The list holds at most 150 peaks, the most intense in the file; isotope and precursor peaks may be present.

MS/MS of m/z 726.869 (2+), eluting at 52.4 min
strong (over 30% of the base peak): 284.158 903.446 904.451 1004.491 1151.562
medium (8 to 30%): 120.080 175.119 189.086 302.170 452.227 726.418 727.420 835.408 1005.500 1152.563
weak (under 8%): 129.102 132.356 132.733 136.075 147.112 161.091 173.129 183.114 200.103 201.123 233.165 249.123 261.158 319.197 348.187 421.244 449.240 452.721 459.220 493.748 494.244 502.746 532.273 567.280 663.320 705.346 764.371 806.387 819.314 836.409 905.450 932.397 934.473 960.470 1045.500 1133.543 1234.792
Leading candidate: TSLFTPTC(+57.02)AWIR, probability 99%
PTMs: carbamidomethylation on C8
Elemental formula: C66H101N17O18S
Calculated monoisotopic mass: 1451.7231 Da
Explained intensity: 77%
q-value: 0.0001
Species: Caenorhabditis elegans
Residues whose order the peaks leave open: T1-S2, C8-I11
Assigned peaks: 120.080 -> imm. F | 161.091 -> a2 | 173.129 -> int(SL-CO) | 175.119 -> y1 | 183.114 -> int(SL-H2O) | 189.086 -> b2 | 201.123 -> int(SL) | 233.165 -> int(LF-CO) | 249.123 -> int(FT) | 261.158 -> int(LF) | 284.158 -> b3-H2O | 302.170 -> b3 | 421.244 -> a4 | 449.240 -> b4 | 452.227 -> y7^2+ | 493.748 -> y8-H2O^2+ | 502.746 -> y8^2+ | 532.273 -> b5-H2O | 567.280 -> y9-H2O^2+ | 705.346 -> y5 | 806.387 -> y6 | 903.446 -> y7 | 904.451 -> y7 M+1 | 905.450 -> y7 M+2 | 1004.491 -> y8 | 1005.500 -> y8 M+1 | 1133.543 -> y9-H2O | 1151.562 -> y9 | 1152.563 -> y9 M+1

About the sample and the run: The sample analysed here came from Caenorhabditis elegans. Experimental condition: material: embryos; treatment: heat stress (26 °C); extract: GFP-Trap immunoprecipitation. Enzymatic digestion was performed using trypsin. Tandem mass spectra were obtained on Orbitrap Exploris 480 by means of HCD fragmentation.